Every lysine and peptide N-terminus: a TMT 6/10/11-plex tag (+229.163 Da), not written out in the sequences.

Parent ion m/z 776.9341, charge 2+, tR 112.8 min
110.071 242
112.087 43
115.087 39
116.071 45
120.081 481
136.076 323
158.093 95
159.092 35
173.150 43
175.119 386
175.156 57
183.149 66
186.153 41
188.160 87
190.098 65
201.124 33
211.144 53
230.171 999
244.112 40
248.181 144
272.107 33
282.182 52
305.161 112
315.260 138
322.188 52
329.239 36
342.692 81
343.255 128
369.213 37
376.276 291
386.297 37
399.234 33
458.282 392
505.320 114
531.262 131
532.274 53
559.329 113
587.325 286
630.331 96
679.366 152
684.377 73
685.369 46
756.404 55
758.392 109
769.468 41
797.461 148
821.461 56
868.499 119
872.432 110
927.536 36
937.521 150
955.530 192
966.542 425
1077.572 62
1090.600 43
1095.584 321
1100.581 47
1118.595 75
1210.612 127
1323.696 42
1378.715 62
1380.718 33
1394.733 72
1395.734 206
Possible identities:
- LDEPLASYIFR: 99%
Modified residues: only the fixed ones
Formula: C70[13C]4H114N15[15N]O20
Calculated mass: 1551.8500 Da
Explained intensity: 69%
Cleavages seen: 10 of 10
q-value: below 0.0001
Measured neutral mass: 1551.854 Da
Residues whose order the peaks leave open: none
What each peak is: 112.087 imm. R-NH3, 120.081 imm. F, 136.076 imm. Y, 158.093 y1-NH3, 175.119 y1, 183.149 PL-CO internal, 211.144 PL internal, 230.171 tag ion, 282.182 PLA internal, 305.161 y2-NH3, 315.260 a1, 322.188 y2, 343.255 b1, 369.213 PLAS internal, 458.282 b2, 532.274 PLASY internal, 559.329 a3, 587.325 b3, 684.377 b4, 685.369 y5, 756.404 y6, 769.468 a5, 797.461 b5, 868.499 b6, 927.536 a7, 937.521 b7-H2O, 955.530 b7, 966.542 y8, 1077.572 y9-H2O, 1090.600 a8, 1095.584 y9, 1100.581 b8-H2O, 1118.595 b8, 1210.612 y10

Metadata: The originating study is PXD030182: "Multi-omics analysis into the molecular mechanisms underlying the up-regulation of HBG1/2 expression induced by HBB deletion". In terms of species, the sample is from Homo sapiens. The sample: strain: HUDEP2; material: cells; mixed conditions: wild type and HBB knockout. The proteins had been digested by trypsin. Spectra were recorded on LTQ Orbitrap using HCD fragmentation.